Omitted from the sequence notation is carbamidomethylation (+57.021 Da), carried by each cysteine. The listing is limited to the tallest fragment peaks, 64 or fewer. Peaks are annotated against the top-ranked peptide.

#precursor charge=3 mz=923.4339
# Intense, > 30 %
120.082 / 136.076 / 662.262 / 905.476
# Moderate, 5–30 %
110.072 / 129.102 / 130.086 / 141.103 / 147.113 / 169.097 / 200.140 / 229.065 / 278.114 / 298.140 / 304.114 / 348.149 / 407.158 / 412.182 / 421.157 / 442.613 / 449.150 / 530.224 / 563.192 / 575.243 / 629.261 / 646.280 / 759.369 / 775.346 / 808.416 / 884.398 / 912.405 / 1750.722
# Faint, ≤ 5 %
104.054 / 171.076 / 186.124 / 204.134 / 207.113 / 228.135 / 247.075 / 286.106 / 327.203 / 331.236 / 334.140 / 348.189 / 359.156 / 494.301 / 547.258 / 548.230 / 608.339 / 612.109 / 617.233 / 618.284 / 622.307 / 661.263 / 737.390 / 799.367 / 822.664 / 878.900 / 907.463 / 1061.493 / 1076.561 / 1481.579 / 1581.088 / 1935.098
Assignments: y1 +K at 147.113, y3 +AI at 331.236, y4 +Y at 494.301, y5 +N at 608.339, y6 +E at 737.390, y7 +A at 808.416, y8 +P at 905.476, b2 +MN[Ammonia-loss] at 229.065, b4 +GY at 449.150, b5 +N at 563.192, b6 +V at 662.262, b7 +L at 775.346, b8 +H at 912.405, b16 at 1750.722, y1-H2O at 129.102, y1-NH3 at 130.086, a4 at 421.157, internal-PA-CO at 141.103, internal-PA at 169.097, internal-YN at 278.114, internal-PAE at 298.140, internal-NVL at 327.203, internal-YAI at 348.189, internal-ENY at 407.158, internal-PAEN at 412.182, internal-PAENY at 575.243, internal-PAENYA at 646.280, M immonium at 104.054, H immonium at 110.072, F immonium at 120.082, Y immonium at 136.076
Sequences that fit:
- MN[Ammonia-loss]GYNVLHPMGFDSFGLPAENYAIK (0.65)

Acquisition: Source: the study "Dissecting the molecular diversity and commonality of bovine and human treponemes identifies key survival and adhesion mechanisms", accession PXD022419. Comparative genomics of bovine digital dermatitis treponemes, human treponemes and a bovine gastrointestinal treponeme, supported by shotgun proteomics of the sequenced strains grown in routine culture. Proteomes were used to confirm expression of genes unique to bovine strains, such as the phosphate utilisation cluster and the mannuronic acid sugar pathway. Sample details: material: cell pellet. Enzyme used for proteolysis: trypsin. Note that the instrument was Q Exactive.